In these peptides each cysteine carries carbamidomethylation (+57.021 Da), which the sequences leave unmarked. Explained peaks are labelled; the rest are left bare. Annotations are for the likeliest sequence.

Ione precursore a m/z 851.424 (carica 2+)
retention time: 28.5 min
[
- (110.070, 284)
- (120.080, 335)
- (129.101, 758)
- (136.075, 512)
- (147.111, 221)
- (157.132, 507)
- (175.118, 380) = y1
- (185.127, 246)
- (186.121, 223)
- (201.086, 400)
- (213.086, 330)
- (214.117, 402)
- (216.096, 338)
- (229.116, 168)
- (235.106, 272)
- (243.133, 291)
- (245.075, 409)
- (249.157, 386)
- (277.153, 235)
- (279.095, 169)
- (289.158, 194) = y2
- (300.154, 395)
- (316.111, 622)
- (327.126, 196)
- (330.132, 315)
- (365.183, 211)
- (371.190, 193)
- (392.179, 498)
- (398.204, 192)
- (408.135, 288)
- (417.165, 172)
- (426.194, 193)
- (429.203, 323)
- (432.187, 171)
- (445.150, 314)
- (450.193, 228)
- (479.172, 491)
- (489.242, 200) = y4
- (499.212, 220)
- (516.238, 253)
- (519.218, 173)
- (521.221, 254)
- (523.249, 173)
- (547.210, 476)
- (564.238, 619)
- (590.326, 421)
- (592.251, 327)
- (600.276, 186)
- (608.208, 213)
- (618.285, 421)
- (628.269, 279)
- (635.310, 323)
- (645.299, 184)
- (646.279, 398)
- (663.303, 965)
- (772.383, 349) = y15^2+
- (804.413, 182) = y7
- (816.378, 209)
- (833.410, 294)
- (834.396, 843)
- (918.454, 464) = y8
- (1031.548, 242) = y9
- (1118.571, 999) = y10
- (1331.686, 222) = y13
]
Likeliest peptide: ASPDGGVSLNTTLAENR
Conf.: very likely
Molecular formula: C69H116N22O28
Intensity explained: 15%
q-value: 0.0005
Specificity: one end was not made by the enzyme

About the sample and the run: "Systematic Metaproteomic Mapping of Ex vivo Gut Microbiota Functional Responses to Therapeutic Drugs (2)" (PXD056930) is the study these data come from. The sample: organism: human gut metagenome; material: feces (ex vivo cultured gut microbiota). Proteolytic enzyme: trypsin. Instrument and fragmentation method: Orbitrap Exploris 480, HCD.